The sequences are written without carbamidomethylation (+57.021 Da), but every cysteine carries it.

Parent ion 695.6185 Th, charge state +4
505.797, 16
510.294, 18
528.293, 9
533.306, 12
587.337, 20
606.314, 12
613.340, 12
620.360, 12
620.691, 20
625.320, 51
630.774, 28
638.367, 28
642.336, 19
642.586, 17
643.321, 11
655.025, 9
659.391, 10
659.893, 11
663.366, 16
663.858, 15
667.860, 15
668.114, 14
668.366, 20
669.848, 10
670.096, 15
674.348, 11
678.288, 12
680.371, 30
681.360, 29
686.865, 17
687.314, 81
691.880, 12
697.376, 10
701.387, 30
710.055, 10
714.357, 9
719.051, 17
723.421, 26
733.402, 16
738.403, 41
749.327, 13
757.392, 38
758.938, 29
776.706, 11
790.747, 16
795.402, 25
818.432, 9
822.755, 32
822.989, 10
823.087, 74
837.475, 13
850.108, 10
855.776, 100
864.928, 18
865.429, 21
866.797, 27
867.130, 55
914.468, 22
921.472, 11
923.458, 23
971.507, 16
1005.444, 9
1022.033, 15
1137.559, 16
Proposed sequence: TLVGEEAREQAAKDKSSAAVIDVTKY - 0.90
Modified residues: none; Elemental formula: C119H199N33O43; Monoisotopic mass: 2778.4400 Da; Intensity explained: 36%; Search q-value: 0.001; From protein: Large ribosomal subunit protein uL15/eL18 domain-containing protein (CHLRE_02g115200v5, A8I2T0); Residues: 80-105; Observed mass: 2778.445 Da; Order not shown by the fragments: T1-L2, G4-A19, V23-K25
Ion assignments:
y4	510.294
y5	625.320
y6	738.403
y7	837.475
y23+++	822.755
y24+++	855.776
b20+++	681.360
b21+++	719.051
b22+++	757.392
b25+++	866.797
y23+++ 13C	823.087
b25+++ 13C	867.130

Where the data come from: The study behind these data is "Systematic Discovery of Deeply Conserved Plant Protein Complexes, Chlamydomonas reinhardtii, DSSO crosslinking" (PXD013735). The biological source of the sample is Chlamydomonas reinhardtii. Experimental condition: run type: fraction series; strain: UTEX 90; material: whole-cell native extract; treatment: DSSO crosslinking (0.5 mM, 1 hour); extract: size exclusion chromatography fraction of native extract; fraction: SEC fraction 14. The digestion used chymotrypsin. Spectra were recorded on Orbitrap Fusion Lumos using CID fragmentation.